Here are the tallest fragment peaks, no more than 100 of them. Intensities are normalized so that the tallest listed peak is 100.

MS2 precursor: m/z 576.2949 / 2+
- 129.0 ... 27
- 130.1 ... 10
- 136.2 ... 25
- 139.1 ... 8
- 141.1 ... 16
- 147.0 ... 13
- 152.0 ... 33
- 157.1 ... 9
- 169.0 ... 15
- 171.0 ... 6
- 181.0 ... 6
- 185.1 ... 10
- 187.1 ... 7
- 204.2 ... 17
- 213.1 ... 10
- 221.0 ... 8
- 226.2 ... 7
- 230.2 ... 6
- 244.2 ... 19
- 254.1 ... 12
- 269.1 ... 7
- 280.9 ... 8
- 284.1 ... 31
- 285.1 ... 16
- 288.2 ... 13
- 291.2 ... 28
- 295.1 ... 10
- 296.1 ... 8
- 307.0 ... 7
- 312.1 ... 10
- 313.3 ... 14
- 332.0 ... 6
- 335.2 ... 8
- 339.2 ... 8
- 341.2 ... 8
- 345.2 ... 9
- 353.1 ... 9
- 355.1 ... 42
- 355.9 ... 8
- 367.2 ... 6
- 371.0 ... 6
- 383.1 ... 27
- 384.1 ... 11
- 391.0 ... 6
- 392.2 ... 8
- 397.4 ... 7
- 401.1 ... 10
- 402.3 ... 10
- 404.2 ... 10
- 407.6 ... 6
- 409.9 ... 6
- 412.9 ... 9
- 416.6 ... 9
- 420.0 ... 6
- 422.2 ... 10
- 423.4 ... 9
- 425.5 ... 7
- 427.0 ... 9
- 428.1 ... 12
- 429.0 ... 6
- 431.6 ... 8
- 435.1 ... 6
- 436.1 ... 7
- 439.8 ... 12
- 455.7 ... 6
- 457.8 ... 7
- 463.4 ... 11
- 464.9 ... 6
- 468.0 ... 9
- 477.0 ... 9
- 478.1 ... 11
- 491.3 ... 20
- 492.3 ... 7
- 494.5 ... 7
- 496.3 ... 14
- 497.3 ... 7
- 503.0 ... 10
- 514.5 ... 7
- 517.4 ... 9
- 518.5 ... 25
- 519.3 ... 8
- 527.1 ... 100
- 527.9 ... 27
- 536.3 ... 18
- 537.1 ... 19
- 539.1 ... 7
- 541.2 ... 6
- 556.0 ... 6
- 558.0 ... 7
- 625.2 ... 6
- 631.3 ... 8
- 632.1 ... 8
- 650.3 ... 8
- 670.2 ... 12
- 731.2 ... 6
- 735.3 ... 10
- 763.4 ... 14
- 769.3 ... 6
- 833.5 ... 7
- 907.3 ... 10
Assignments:
129.0 → a1 or y1-H2O
147.0 → y1
187.1 → y2-NH3
204.2 → y2
226.2 → a2
254.1 → b2
291.2 → y3
335.2 → b3-H2O
353.1 → b3
404.2 → y4
422.2 → b4-H3PO4
517.4 → y5
527.1 → p-H3PO4^2
650.3 → b6-H3PO4
763.4 → b7-H3PO4
Peptide matches: {"RPVS(ph)DLLSGK": "99%"}
Modified residues: phosphorylation on S4; Chemical formula: C46H83N14O18P; Theoretical neutral mass: 1150.5747 Da; Matched intensity: 23%; Protein's organism: Mus musculus; Precursor neutral mass: 1150.575 Da; Stretches of unproven order: R1-P2, S4-D5

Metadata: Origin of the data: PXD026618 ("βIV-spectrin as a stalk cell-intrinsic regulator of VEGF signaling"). Sample origin: Mus musculus. Instrument: Orbitrap Fusion Lumos. The fragment scans are low resolution (about ±0.5 m/z).